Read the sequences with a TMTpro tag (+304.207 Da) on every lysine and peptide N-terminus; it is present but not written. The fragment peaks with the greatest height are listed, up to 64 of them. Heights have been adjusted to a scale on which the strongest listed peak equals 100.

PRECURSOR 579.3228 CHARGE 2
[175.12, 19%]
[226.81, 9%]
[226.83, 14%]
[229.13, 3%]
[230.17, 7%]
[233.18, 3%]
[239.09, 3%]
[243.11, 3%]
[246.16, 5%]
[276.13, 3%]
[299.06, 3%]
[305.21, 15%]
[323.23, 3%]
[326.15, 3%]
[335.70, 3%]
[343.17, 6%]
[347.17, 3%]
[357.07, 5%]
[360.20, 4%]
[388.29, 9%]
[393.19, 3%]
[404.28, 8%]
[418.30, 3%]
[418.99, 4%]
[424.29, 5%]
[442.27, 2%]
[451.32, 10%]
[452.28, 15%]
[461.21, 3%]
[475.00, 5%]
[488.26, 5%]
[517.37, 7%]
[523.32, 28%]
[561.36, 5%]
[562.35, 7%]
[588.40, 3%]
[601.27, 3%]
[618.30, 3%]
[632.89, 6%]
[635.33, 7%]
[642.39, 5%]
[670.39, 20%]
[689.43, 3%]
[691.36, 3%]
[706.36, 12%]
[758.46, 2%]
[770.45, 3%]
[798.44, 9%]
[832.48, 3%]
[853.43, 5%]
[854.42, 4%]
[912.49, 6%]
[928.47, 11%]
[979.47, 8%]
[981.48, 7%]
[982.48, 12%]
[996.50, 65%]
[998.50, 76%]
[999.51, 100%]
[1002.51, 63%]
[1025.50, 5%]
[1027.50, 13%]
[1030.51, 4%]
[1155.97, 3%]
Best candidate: FAFQNAR, probability 99%
Mods: only the fixed ones
Calculated mass: 1156.6314 Da
Mass error: -0.3 ppm
Cleavages seen: 6 of 6
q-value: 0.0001
Order taken from the database: none
Annotated peaks: y_1 175.12, y_2-NH3 229.13, y_2 246.16, whole tag 305.21, y_3-NH3 343.17, internal AFQ 347.17, y_3 360.20, a_1 424.29, b_1 452.28, internal AFQN 461.21, y_4 488.26, b_2 523.32, y_5-NH3 618.30, y_5 635.33, a_3 642.39, b_3 670.39, y_6 706.36, a_4 770.45, b_4 798.44, b_5 912.49

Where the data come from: Proteolysis was carried out with trypsin. Data were collected on Orbitrap Fusion Lumos.